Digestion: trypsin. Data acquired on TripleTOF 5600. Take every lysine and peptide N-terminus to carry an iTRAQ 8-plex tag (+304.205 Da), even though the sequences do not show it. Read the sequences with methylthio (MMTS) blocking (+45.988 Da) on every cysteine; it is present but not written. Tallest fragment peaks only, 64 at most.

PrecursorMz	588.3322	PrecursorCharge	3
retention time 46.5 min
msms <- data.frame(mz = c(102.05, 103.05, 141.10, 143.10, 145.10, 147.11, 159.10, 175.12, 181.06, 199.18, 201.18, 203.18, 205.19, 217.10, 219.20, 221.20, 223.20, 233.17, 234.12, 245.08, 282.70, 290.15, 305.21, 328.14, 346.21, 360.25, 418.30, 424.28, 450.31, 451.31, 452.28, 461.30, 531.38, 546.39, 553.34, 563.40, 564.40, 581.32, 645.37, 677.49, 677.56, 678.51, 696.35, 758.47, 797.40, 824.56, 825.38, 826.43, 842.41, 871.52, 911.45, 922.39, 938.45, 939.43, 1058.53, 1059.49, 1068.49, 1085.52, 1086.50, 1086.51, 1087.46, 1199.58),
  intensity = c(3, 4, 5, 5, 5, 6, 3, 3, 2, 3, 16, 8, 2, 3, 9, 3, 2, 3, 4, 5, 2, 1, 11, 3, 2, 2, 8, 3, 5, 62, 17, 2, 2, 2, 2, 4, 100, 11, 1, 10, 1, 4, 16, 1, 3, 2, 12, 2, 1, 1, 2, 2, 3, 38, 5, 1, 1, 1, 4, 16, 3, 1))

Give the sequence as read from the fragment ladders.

The precursor is at m/z 588.3322, its charge is 3+, and its neutral mass is 1761.975 Da.

y ladder, read from the C-terminal end, beginning with water plus a proton (19.018):
y1 451.31: +432.29 = K(+304.21)
y2 564.40: +113.09 = L/I
y3 677.49: +113.09 = L/I
y4 824.56: +147.07 = F
MH+ exceeds the last y ion by 938.42, corresponding to a stretch of undetermined residues

The b ions, taken from the N-terminus, build up from a proton (1.007):
b1 452.28: +451.27 = F with the terminal +304.21
b2 581.32: +129.04 = E
b3 696.35: +115.03 = D
b4 825.38: +129.03 = E
b5 939.43: +114.05 = N
b6 1086.50: +147.07 = F
b7 1199.58: +113.08 = L/I
How far from the last b ion to MH+ minus water? 545.39 = a mass that would fit K(+304.21) + L/I

So the match is FEDENFILK, and its mass works out to 1761.976 Da. The steps do not tell L from I, so the letters chosen there are not shown by the ladders.

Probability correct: 99%
Ions assigned: 102.05 is imm E, 282.70 is y2^2, 305.21 is cleaved tag, 424.28 is a1, 451.31 is y1, 452.28 is b1, 546.39 is y2-H2O, 553.34 is a2, 564.40 is y2, 581.32 is b2, 677.49 is y3, 696.35 is b3, 824.56 is y4, 825.38 is b4, 922.39 is b5-NH3, 939.43 is b5, 1068.49 is b6-H2O, 1086.50 is b6, 1199.58 is b7